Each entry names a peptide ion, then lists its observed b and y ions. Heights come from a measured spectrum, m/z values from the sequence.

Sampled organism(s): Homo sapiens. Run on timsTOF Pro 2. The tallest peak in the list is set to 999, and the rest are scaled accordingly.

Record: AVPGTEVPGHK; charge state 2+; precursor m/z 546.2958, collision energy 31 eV
(268.166,728) = b3;
(438.246,999) = y4;
(537.314,542) = y5;
(654.346,339) = b7;
(666.357,567) = y6;
(767.405,604) = y7;
(808.420,426) = b9;
(824.426,333) = y8;
(921.479,845) = y9;
(945.479,389) = b10

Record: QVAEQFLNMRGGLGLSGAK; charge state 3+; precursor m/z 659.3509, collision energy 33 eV
(228.134,999) = b2;
(362.203,645) = y4;
(458.272,950) = y10++;
(523.792,597) = y11++;
(532.309,659) = y6;
(580.814,867) = y12++;
(637.356,805) = y13++;
(637.819,270) = b11++;
(710.890,493) = y14++;
(722.872,576) = b13++;
(759.436,472) = y9;
(774.919,444) = y15++;
(839.441,791) = y16++;
(851.441,583) = b16++;
(874.959,937) = y17++;
(879.951,62) = b17++;
(915.470,749) = b18++;
(924.493,402) = y18++

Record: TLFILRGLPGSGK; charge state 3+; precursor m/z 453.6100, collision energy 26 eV
(223.124,543) = y5++;
(291.166,226) = y3;
(348.188,279) = y4;
(442.769,484) = y9++;
(445.241,445) = y5;
(499.311,462) = y10++;
(558.325,304) = y6;
(572.846,999) = y11++;
(615.346,314) = y7;
(629.388,427) = y12++;
(771.447,279) = y8;
(884.531,268) = y9;
(997.615,339) = y10

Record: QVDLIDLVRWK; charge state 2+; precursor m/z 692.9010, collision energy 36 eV
(343.161,999) = b3;
(701.446,487) = y5;
(816.473,460) = y6;
(929.557,324) = y7;
(1042.641,383) = y8;
(1052.610,564) = b9;
(1157.668,337) = y9;
(1256.736,221) = y10

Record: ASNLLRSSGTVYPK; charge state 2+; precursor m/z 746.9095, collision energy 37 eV
(244.166,766) = y2;
(386.203,210) = b4;
(407.229,999) = y3;
(506.297,410) = y4;
(655.389,406) = b6;
(886.474,150) = b9;
(987.522,351) = b10;
(1086.590,246) = b11;
(1107.616,41) = y10;
(1249.654,516) = b12

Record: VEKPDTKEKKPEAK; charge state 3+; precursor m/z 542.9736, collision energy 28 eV
(415.243,971) = y7++;
(529.814,999) = y9++;
(569.293,652) = b5;
(572.340,723) = y5;
(635.854,475) = y11++;
(699.901,638) = y12++;
(705.385,397) = b12++;
(764.422,652) = y13++;
(798.436,559) = b7;
(829.478,326) = y7;
(1055.573,163) = b9;
(1183.668,397) = b10

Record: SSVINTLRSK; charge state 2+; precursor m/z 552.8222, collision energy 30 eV
(387.224,393) = b4;
(501.267,345) = b5;
(503.330,367) = y4;
(604.378,430) = y5;
(718.421,845) = y6;
(831.505,999) = y7;
(930.573,298) = y8;
(958.532,468) = b9;
(1017.605,106) = y9